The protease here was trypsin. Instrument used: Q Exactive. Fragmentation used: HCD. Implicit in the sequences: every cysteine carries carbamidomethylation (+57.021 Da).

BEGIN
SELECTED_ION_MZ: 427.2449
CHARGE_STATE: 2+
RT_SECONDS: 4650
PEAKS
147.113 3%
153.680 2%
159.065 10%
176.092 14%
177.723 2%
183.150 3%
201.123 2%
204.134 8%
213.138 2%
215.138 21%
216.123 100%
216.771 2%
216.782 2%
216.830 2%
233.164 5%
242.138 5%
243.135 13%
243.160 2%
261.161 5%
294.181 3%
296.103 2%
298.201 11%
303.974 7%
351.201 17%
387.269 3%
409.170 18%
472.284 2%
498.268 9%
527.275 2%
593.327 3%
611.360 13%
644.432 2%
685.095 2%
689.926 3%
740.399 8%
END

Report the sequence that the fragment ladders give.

Precursor at m/z 427.2449 and 2+, hence neutral mass 852.475 Da.

y ladder as read from the C-terminus, with water plus a proton (19.018) as the base:
y1 147.113: +128.095 = K
y2 204.134: +57.021 = G
y3 351.201: +147.067 = F
y4 498.268: +147.067 = F
y5 611.360: +113.092 = L/I
y6 740.399: +129.039 = E
The gap from the last y ion to the whole peptide (MH+) is 113.08, which corresponds to L/I

Matched to LEIFFGK, 852.475 Da calc. The steps do not tell L from I, so the letters chosen there are not shown by the ladders.

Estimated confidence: confident
Fragment ions:
mz,ion
147.113,y1
204.134,y2
215.138,a2
243.135,b2
351.201,y3
498.268,y4
611.360,y5
740.399,y6